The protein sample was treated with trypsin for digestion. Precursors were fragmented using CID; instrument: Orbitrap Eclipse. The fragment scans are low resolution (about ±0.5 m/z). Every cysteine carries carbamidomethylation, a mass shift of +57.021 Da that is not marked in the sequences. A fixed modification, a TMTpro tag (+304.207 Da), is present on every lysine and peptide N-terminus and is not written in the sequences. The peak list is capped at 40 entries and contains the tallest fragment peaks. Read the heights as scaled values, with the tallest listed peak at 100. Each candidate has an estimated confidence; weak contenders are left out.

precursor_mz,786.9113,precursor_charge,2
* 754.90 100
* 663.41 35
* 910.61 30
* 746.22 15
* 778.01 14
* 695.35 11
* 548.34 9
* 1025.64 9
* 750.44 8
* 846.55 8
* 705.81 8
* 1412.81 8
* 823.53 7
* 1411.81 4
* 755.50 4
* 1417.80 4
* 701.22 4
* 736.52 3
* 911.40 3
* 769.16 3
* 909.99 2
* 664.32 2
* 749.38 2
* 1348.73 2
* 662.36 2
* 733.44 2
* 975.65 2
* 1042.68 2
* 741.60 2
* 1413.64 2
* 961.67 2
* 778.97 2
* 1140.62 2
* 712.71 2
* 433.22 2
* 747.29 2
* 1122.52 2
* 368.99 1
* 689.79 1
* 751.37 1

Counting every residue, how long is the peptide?
8 residues in total.

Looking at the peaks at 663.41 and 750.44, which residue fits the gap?
The gap amounts to 87.03; the matching residue is serine (S) at residue mass 87.03.

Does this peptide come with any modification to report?
The answer is yes: oxidation on M7.

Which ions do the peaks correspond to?
b2+ 548.34, b3+ 663.41, b3+ 13C 664.32, b4-NH3+ 733.44, b4+ 750.44, b4+ 13C 751.37, prec-H2O++ 778.01, y4+ 823.53, y5+ 910.61, y6+ 1025.64

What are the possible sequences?
QDDSPQM[Oxidation]K 0.99

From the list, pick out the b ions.
b2, b3 and b4.